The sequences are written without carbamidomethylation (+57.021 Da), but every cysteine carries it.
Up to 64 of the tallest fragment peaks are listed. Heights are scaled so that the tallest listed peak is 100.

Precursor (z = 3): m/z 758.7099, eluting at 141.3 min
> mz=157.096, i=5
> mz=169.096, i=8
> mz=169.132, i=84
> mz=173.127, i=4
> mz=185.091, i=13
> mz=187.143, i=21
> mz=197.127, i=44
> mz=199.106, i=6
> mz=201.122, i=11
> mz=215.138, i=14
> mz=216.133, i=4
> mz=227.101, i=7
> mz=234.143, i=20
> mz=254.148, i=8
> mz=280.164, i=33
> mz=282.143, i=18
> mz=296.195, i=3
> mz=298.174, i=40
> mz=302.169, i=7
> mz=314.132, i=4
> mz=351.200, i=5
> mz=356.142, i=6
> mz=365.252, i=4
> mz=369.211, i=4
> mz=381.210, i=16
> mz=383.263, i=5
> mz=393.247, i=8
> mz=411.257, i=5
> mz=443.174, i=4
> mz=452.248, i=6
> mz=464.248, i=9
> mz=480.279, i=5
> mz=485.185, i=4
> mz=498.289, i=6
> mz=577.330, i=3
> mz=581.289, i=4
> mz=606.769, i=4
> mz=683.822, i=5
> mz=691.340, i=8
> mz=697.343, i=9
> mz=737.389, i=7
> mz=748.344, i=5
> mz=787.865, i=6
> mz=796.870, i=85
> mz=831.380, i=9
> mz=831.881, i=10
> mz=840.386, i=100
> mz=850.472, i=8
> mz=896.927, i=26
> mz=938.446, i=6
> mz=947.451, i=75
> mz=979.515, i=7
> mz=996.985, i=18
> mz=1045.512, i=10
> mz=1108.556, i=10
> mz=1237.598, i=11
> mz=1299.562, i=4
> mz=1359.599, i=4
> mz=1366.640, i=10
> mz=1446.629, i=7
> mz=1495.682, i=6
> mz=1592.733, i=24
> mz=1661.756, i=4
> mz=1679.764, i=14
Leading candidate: [+42.0106]-AAPVTISPEEEEELREAFSK
Match probability: 99%
Modifications: acetylation on the N-terminus
Formula: C99H156N24O37
Monoisotopic mass: 2273.1063 Da
Matched intensity: 94%
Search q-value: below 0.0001
Protein: Lymphocyte cytosolic protein 1 (L-plastin) (LCP1, A0A671TQQ4)
Protein positions: 2-21
Taxon: Sparus aurata
Measured neutral mass: 2273.108 Da
Stretches of unproven order: A1-A2, S19-K20
Identified fragments: y2 +SK 234.143; y4 +AF 452.248; y5 +E 581.289; y6 +R 737.389; y7 +L 850.472; y8 +E 979.515; y9 +E 1108.556; y10 +E 1237.598; y11 +E 1366.640; y11²⁺ 683.822; y12 +E 1495.682; y12²⁺ 748.344; y13 +P 1592.733; y13²⁺ 796.870; y14 +S 1679.764; y14²⁺ 840.386; y15²⁺ +I 896.927; y17²⁺ +VT 996.985; y18²⁺ +P 1045.512; y18³⁺ 697.343; b2 +[+42.0106]-AA 185.091; b3 +P 282.143; b4 +V 381.210; b17²⁺ 947.451; y2-H2O 216.133; y13-H2O²⁺ 787.865; y14-H2O 1661.756; y14-H2O²⁺ 831.380; b5-H2O 464.248; b6-H2O 577.330; b17-H2O²⁺ 938.446; a2 157.096; a3 254.148; internal AP 169.096; internal PV-CO 169.132; internal VT-CO 173.127; internal TI-CO 187.143; internal PV 197.127; internal PE-CO 199.106; internal VT 201.122; internal TI 215.138; internal PE 227.101; internal PVT-H2O 280.164; internal PVT 298.174; internal TIS 302.169; internal SPE 314.132; internal PEE 356.142; internal APVT 369.211; internal PVTI 411.257; internal SPEE 443.174; internal PEEE 485.185; internal PVTIS 498.289; y14-H2O²⁺ isotope 831.881

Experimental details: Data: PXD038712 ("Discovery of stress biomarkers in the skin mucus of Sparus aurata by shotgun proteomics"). The sample material stems from Sparus aurata. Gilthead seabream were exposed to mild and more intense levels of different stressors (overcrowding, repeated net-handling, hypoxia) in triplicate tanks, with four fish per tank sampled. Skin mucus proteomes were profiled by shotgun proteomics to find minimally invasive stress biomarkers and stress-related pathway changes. Sample conditions: material: skin mucus; treatment: hypoxia. The digesting enzyme was trypsin. For these measurements the instrument was Q Exactive.